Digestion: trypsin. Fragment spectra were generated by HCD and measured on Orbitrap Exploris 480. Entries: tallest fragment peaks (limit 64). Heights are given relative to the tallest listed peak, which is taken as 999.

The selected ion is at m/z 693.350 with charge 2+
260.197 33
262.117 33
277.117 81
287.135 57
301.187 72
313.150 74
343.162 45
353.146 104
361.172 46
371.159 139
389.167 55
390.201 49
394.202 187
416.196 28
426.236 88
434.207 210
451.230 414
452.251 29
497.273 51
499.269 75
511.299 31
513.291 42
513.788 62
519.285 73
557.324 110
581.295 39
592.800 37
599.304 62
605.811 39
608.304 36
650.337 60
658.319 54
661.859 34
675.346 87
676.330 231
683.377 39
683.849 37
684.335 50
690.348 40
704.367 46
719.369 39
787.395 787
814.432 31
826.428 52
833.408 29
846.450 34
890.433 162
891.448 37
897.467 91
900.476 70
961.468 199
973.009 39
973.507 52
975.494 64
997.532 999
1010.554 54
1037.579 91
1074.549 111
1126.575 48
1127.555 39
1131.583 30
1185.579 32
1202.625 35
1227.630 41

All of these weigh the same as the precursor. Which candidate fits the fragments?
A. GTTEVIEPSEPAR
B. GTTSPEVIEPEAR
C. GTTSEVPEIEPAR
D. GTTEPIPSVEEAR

Selected: D, GTTEPIPSVEEAR. Counting the matched b and y ions gives 5 for A, 2 for B, 2 for C and 10 for D.

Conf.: 0.99
Identified fragments:
- y6, 690.35
- y7, 787.40
- y7^2+, 394.20
- y8, 900.48
- y9, 997.53
- y9^2+, 499.27
- y10, 1126.58
- y11, 1227.63
- b4, 389.17
- b6, 599.30
- b4-H2O, 371.16
- b6-H2O, 581.30
- a4, 361.17